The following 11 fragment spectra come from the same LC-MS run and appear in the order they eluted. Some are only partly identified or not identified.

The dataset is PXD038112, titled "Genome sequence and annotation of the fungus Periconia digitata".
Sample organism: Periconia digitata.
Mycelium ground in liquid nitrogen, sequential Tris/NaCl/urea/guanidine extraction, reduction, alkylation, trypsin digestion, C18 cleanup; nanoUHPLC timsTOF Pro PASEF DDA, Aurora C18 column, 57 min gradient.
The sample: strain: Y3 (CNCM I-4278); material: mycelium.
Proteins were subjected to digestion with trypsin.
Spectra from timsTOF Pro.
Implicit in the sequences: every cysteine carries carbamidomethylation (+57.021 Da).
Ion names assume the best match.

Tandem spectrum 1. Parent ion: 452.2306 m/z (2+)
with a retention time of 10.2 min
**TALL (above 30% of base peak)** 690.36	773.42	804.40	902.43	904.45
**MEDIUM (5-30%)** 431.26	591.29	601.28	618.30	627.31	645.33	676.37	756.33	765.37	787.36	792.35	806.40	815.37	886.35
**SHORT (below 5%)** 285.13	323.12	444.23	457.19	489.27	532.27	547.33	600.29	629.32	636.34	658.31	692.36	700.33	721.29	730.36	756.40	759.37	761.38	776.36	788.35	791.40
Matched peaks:
| m/z | ion |
|---|---|
| 804.40 | y7+ |
| 690.36 | y6+ |
| 591.29 | y5+ |
| 787.36 | y7-NH3+ |
| 431.26 | y4+ |
Putative peptide: VNVCVGQK
Confidence: 90%
Residues the ladder does not order: V5-K8

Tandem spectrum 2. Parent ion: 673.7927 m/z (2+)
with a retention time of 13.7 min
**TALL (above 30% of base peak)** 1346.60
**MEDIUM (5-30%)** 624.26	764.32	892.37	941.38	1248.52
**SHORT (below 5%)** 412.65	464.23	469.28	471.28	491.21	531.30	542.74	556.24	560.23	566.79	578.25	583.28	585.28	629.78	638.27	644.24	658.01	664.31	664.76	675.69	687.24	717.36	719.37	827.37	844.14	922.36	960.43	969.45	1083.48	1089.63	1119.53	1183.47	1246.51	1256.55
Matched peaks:
| m/z | ion |
|---|---|
| 1346.60 | precursor+ |
| 624.26 | y11++ |
| 764.32 | y7+ |
| 578.25 | y6+ |
| 583.28 | b5+ |
| 560.23 | y6-H2O+ |
Putative peptide: VPEEQWSGDGSR
Confidence: 55%
Next best: none of these, 45%

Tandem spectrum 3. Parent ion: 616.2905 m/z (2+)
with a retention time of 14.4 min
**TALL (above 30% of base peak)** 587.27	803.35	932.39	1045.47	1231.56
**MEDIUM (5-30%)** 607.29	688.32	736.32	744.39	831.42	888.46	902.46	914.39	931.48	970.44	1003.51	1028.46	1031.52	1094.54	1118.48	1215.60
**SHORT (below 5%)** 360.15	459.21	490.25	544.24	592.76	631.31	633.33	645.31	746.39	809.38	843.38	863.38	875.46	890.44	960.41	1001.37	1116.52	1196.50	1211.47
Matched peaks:
| m/z | ion |
|---|---|
| 932.39 | y8+ |
| 1045.47 | y9+ |
| 803.35 | y7+ |
| 587.27 | y5+ |
| 688.32 | y6+ |
| 607.29 | precursor-H2O++ |
| 914.39 | y8-H2O+ |
| 1028.46 | y9-NH3+ |
| 645.31 | b6+ |
| 459.21 | internal-IEDT |
Putative peptide: SVIEDTPEADR
Confidence: 95%
Residues the ladder does not order: S1-V2, P7-R11

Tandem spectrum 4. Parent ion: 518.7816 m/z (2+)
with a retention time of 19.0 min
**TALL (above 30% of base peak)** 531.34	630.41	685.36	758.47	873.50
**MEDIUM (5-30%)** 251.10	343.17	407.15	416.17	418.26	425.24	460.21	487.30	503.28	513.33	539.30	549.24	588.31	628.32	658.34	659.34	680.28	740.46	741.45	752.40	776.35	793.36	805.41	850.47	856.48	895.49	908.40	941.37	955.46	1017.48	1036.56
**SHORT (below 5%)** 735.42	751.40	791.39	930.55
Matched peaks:
| m/z | ion |
|---|---|
| 873.50 | y8+ |
| 758.47 | y7+ |
| 531.34 | y5+ |
| 630.41 | y6+ |
| 741.45 | y7-NH3+ |
| 407.15 | b3+ |
| 1036.56 | precursor+ |
| 856.48 | y8-NH3+ |
| 251.10 | a2+ |
| 418.26 | y4+ |
| 513.33 | y5-H2O+ |
| 740.46 | y7-H2O+ |
| 791.39 | b7+ |
Putative peptide: YDQVLTAVK
Confidence: 99%
Residues the ladder does not order: T6-A7, V8-K9

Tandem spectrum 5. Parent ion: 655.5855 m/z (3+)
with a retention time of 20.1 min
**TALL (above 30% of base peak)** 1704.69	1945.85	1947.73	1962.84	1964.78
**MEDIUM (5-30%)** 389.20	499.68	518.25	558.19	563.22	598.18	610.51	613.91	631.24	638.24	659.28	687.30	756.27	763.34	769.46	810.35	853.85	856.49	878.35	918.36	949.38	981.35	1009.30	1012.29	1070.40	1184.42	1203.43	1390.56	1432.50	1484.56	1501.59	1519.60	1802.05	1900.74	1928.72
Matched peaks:
| m/z | ion |
|---|---|
| 1964.78 | precursor+ |
| 1704.69 | y14+ |
| 763.34 | y6+ |
| 518.25 | y4+ |
| 1501.59 | y13-NH3+ |
| 918.36 | y15++ |
| 1184.42 | b10-H2O+ |
| 499.68 | b8-H2O++ |
Putative peptide: EMWESHESADNMEDVR
Confidence: 60%
Next best: none of these, 40%

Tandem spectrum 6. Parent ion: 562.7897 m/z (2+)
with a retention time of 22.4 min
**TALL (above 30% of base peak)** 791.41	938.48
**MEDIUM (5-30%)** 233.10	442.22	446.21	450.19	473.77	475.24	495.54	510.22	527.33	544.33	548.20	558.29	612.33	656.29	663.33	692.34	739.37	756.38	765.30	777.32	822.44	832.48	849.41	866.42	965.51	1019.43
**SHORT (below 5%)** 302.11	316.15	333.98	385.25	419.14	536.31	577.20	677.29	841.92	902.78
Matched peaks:
| m/z | ion |
|---|---|
| 938.48 | y8+ |
| 791.41 | y7+ |
| 692.34 | y6+ |
| 316.15 | internal-VES |
Putative peptide: SVFVESISEK
Confidence: 60%
Next best: none of these, 40%

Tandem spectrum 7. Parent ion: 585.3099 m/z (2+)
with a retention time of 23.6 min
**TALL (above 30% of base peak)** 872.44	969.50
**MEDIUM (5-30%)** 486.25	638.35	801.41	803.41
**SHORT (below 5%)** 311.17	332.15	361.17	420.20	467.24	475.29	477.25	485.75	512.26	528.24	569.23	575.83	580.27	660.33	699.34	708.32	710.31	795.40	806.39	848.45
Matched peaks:
| m/z | ion |
|---|---|
| 969.50 | y8+ |
| 872.44 | y7+ |
| 801.41 | y6+ |
| 638.35 | y5+ |
| 710.31 | internal-PAYYQS |
Putative peptide: SLPAYYQSLK
Confidence: 98%
Residues the ladder does not order: S1-L2, Y6-K10

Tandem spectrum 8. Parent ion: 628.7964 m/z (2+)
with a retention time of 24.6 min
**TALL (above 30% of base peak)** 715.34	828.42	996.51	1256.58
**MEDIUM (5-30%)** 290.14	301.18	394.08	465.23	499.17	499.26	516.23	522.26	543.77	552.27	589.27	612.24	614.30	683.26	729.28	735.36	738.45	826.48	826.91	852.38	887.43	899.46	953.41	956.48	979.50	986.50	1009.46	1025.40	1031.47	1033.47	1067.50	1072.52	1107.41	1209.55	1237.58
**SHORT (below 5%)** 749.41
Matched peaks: -
Putative peptide: unassigned

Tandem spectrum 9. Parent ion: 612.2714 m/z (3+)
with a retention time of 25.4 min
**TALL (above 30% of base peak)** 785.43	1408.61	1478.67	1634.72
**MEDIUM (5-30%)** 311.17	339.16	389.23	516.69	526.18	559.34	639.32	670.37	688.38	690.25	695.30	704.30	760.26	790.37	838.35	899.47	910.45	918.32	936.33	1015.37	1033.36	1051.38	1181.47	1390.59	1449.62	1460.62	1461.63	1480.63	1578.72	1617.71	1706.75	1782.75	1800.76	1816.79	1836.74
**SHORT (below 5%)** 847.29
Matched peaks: -
Putative peptide: not identified

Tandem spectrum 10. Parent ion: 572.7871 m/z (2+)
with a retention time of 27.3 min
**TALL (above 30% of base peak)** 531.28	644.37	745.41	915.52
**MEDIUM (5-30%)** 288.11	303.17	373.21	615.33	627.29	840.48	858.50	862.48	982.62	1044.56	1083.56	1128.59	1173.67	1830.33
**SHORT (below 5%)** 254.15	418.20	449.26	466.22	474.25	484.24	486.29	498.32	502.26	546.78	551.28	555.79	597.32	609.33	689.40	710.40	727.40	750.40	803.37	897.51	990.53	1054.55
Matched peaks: -
Putative peptide: unknown

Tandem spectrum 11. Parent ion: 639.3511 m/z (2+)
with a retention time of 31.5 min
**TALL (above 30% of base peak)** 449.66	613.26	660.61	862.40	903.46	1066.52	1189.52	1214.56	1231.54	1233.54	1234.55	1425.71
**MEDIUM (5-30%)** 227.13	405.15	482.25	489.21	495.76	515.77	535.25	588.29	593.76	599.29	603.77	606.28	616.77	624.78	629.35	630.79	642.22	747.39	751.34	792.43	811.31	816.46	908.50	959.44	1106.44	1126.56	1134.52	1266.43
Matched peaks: -
Putative peptide: no peptide assigned